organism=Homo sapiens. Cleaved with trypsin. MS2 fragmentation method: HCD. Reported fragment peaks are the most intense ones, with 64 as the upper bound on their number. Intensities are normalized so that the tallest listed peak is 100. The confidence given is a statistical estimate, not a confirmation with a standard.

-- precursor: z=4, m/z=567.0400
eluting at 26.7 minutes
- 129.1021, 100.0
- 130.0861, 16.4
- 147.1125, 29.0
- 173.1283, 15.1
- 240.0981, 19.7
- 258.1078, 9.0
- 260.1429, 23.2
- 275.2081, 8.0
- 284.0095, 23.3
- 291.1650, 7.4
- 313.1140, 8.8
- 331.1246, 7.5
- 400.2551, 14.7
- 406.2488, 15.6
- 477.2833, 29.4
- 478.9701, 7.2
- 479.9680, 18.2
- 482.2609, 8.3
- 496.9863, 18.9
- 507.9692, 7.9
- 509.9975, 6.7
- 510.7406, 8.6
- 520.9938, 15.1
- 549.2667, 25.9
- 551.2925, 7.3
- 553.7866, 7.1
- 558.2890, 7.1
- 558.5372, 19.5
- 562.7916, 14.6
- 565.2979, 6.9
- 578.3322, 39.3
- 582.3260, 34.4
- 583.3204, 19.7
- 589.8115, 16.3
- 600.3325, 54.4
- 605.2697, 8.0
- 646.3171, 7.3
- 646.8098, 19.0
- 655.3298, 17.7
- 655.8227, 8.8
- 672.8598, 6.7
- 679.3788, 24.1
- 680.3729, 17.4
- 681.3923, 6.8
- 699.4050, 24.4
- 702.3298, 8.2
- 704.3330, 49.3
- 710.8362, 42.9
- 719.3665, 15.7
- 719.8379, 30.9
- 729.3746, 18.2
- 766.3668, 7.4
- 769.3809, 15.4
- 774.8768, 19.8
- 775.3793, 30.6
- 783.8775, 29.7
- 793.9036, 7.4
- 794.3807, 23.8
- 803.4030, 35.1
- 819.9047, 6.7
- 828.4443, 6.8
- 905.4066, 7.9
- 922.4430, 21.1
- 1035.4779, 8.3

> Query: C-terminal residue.
Lysine (K)

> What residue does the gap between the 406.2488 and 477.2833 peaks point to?
A gap of 71.0345 fits alanine (A), residue mass 71.0371.

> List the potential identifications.
KLEQTVEQMKQNETTAMKK, 90%

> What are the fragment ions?
147.1125 is y1, 275.2081 is y2, 406.2488 is y3, 477.2833 is y4, 578.3322 is y5, 679.3788 is y6, 589.8115 is y10++, 655.3298 is y11++, 719.3665 is y12++, 783.8775 is y13++, 600.3325 is b5, 699.4050 is b6, 828.4443 is b7, 729.3746 is b12++, 793.9036 is b13++, 129.1021 is y1-H2O, 130.0861 is y1-NH3, 646.3171 is y11-H2O++, 646.8098 is y11-NH3++, 774.8768 is y13-H2O++, 775.3793 is y13-NH3++, 482.2609 is b4-NH3, 582.3260 is b5-H2O, 681.3923 is b6-H2O, 562.7916 is prec-NH3++++, 240.0981 is internal EQ-H2O, 258.1078 is internal EQ, 260.1429 is internal MK

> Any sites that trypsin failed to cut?
The peptide has 3, after K1, K10 and K18.